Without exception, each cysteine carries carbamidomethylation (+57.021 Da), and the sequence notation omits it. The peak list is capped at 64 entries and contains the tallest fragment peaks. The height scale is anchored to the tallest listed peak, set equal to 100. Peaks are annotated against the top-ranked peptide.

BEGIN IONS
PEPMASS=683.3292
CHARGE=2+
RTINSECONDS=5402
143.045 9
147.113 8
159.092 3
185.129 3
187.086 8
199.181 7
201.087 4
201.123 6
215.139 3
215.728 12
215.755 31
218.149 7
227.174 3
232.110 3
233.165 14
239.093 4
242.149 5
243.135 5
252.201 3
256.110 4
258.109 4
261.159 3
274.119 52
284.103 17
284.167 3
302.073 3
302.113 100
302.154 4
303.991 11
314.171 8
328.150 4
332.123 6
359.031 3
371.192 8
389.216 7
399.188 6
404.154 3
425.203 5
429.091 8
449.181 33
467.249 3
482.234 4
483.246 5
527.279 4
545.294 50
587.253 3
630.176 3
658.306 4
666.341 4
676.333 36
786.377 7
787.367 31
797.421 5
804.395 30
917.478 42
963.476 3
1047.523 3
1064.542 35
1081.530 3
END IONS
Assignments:
  147.113 y_1 +K
  218.149 y_2 +A
  545.294 y_5 +PTE
  676.333 y_6 +M
  804.395 y_7 +Q
  917.478 y_8 +I
  1064.542 y_9 +F
  302.113 b_2 +DW
  449.181 b_3 +F
  201.123 y_2-NH3
  527.279 y_5-H2O
  786.377 y_7-H2O
  787.367 y_7-NH3
  1047.523 y_9-NH3
  284.103 b_2-H2O
  274.119 a_2
  201.087 EA internal
  233.165 FI-CO internal
  242.149 IQ internal
  261.159 FI internal
  328.150 PTE internal
  389.216 FIQ internal
  399.188 PTEA internal
  159.092 immonium W
Call: DWFIQMPTEAK (confident, 99%)
Modifications: none
Calculated monoisotopic mass: 1364.6435 Da
Mass error: +0.3 ppm
Cleavages seen: 7 of 10
Protein's organism: Bos taurus
Observed mass: 1364.644 Da
Order not fixed by the main ion series: D1-W2, P7-E9

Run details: The material is from Bos taurus. Enzyme used for proteolysis: trypsin. Tandem mass spectra were obtained on Q Exactive HF by means of HCD fragmentation.